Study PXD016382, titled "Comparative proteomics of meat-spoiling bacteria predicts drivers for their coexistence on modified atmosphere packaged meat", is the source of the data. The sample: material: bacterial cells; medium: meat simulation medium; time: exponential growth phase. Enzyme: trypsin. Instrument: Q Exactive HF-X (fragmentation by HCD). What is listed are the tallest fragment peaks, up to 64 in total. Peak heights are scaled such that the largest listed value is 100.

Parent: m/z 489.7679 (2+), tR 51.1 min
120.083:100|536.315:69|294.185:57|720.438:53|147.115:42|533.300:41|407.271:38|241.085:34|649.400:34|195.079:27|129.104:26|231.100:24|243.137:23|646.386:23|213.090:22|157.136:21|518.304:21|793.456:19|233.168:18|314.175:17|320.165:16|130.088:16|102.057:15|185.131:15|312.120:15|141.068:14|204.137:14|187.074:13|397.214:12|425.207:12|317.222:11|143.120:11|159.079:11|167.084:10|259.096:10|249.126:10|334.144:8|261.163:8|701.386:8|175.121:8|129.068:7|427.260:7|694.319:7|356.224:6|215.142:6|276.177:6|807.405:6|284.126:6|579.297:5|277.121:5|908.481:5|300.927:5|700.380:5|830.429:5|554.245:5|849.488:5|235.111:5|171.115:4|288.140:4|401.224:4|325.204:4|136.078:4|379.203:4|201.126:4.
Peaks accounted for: 147.115 (y1 +K); 294.185 (y2 +F); 407.271 (y3 +L); 536.315 (y4 +E); 649.400 (y5 +L); 325.204 (y5^2+); 720.438 (y6 +A); 849.488 (y7 +E); 259.096 (b2 +EE); 129.104 (y1-18); 130.088 (y1-17); 518.304 (y4-18); 241.085 (b2-18); 312.120 (b3-18); 425.207 (b4-18); 102.057 (a1); 231.100 (a2); 157.136 (int. AL-28); 185.131 (int. AL); 215.142 (int. LE-28); 233.168 (int. LF-28); 243.137 (int. LE); 261.163 (int. LF); 314.175 (int. EAL); 356.224 (int. LEL); 427.260 (int. ALEL); 120.083 (imm F)
Ranked matches:
1. EEALELFK - 99%
Chemical formula: C45H71N9O15
Error: +14.6 ppm
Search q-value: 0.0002
Species: Carnobacterium maltaromaticum